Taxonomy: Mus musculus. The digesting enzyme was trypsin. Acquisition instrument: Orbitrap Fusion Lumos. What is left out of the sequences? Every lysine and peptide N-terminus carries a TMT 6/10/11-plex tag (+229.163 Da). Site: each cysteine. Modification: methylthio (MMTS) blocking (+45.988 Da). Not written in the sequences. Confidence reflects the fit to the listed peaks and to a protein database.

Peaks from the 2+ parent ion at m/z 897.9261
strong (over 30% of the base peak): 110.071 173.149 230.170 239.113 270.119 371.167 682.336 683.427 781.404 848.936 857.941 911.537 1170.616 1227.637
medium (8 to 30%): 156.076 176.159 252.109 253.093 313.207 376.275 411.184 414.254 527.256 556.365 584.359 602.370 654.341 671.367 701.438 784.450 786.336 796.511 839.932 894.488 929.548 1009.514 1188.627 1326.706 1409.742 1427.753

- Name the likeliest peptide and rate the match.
  #1 T[Phospho]TGIVLDSGDGVTHN (98%)

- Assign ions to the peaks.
  110.071 (Imm-H); 230.170 (tag ion); 239.113 (int TH); 252.109 (y2-H2O); 253.093 (y2-NH3); 270.119 (y2); 371.167 (y3); 411.184 (b1); 414.254 (b2-H3PO4); 527.256 (y5); 584.359 (b4-H3PO4); 654.341 (a4); 682.336 (b4); 683.427 (b5-H3PO4); 781.404 (b5); 786.336 (y8); 796.511 (b6-H3PO4); 848.936 (prec-H3PO4^2+); 894.488 (b6); 911.537 (b7-H3PO4); 1009.514 (b7); 1170.616 (b10-H3PO4); 1227.637 (b11-H3PO4); 1326.706 (b12-H3PO4); 1427.753 (b13-H3PO4)

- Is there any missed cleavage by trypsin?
  Count: 0.

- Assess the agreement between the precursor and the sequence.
  The error is -1.3 ppm, given a calculated m/z of 897.9273.

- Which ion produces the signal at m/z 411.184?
  The m/z 411.184 peak is b1, meaning the first residue (T), charge 1+.